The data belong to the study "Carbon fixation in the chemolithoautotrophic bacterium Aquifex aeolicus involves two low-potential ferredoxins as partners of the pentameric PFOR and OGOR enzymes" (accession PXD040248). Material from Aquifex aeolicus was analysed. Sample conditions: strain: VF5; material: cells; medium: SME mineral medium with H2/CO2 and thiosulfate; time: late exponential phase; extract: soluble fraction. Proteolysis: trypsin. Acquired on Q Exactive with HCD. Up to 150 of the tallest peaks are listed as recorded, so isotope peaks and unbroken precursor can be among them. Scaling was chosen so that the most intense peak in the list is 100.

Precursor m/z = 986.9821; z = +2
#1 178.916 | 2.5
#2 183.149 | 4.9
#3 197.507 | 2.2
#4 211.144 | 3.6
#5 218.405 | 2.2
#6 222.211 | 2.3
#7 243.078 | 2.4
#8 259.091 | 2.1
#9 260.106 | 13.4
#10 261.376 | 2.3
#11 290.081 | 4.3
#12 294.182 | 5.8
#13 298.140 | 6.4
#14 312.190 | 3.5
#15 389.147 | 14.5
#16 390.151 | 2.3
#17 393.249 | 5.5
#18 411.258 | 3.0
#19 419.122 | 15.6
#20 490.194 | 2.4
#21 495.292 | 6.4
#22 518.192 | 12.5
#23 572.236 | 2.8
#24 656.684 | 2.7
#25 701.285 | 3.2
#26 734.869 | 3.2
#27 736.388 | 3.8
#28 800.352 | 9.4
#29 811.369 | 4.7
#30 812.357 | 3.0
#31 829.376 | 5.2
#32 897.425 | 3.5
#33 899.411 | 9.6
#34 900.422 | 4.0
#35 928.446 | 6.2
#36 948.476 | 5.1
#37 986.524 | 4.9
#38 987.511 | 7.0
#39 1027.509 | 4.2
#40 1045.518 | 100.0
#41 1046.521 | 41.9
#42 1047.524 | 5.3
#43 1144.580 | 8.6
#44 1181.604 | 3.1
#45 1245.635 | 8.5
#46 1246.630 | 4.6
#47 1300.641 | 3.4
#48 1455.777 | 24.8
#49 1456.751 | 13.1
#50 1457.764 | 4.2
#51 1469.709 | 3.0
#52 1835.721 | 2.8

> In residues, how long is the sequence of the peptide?
Length: 17 residues.

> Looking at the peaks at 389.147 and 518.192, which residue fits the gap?
That is a gap of 129.045, so it matches glutamate (E) (residue mass 129.043).

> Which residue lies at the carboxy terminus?
Lysine, K.

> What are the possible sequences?
VC(+57.02)EEPITVPPDFDEVVK
Estimated confidence: secure

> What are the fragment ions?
{"183.149": "internal-PI-CO", "211.144": "internal-PI", "259.091": "internal-EE", "260.106": "b2", "290.081": "internal-C(+57.02)E", "294.182": "internal-VPP", "312.190": "internal-PIT", "389.147": "b3", "390.151": "b3 M+1", "411.258": "internal-PITV", "419.122": "internal-C(+57.02)EE", "490.194": "a4", "518.192": "b4", "572.236": "internal-PPDFD", "736.388": "y6", "811.369": "b7-H2O", "829.376": "b7", "928.446": "b8", "948.476": "y8", "1027.509": "y9-H2O", "1045.518": "y9", "1046.521": "y9 M+1", "1047.524": "y9 M+2", "1144.580": "y10", "1245.635": "y11", "1246.630": "y11 M+1", "1455.777": "y13"}

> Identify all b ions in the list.
b2, b3, b4, b7 and b8.